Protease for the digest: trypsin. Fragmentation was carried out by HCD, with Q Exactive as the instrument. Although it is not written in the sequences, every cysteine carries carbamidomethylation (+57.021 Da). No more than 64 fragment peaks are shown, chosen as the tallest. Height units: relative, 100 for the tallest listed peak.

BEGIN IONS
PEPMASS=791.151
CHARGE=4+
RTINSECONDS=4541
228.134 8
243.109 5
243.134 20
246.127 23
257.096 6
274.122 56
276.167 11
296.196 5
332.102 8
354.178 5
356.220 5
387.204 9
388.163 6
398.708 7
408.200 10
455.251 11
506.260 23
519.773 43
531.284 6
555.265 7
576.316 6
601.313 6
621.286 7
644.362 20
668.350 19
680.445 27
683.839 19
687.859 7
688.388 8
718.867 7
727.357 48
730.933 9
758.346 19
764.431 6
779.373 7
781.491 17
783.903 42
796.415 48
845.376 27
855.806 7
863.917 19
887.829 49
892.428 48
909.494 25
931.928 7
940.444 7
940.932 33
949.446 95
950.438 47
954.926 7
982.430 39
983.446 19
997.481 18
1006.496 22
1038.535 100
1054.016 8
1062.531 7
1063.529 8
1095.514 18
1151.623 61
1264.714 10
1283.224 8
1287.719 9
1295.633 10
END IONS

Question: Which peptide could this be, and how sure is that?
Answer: NGVHFLQLELINGCLSASLLHSHDTETR
Estimated probability: 99%

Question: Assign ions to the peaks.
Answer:
* 1038.535 = b9
* 949.446 = y17++
* 1151.623 = b10
* 274.122 = int(CL)
* 892.428 = y16++
* 796.415 = b7
* 727.357 = y13++
* 519.773 = b9++
* 783.903 = y14++
* 982.430 = y8
* 940.932 = y17-NH3++
* 845.376 = y7
* 909.494 = b8
* 506.260 = y4
* 246.127 = int(CL-CO)
* 243.134 = int(LE)
* 668.350 = b6
* 758.346 = y6
* 683.839 = y12++
* 863.917 = y15++
* 1095.514 = y9
* 997.481 = y18-NH3++
* 276.167 = y2
* 455.251 = b8++
* 408.200 = b4
* 1264.714 = b11
* 1295.633 = y11
* 387.204 = y3-H2O
* 228.134 = int(IN)
* 1054.016 = y19-NH3++
* 332.102 = int(NGC)
* 1062.531 = y19++
* 555.265 = b5
* 621.286 = y5
* 940.444 = y17-H2O++
* 398.708 = b7++
* 779.373 = b7-NH3
* 576.316 = b10++
* 356.220 = int(LEL)

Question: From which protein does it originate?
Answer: Guanine nucleotide-exchange factor SEC12 (Preb, Q9WUQ2), residues 43 to 70.

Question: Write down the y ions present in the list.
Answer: y2, y4, y5, y6, y7, y8, y9, y11, y12, y13, y14, y15, y16, y17 and y19.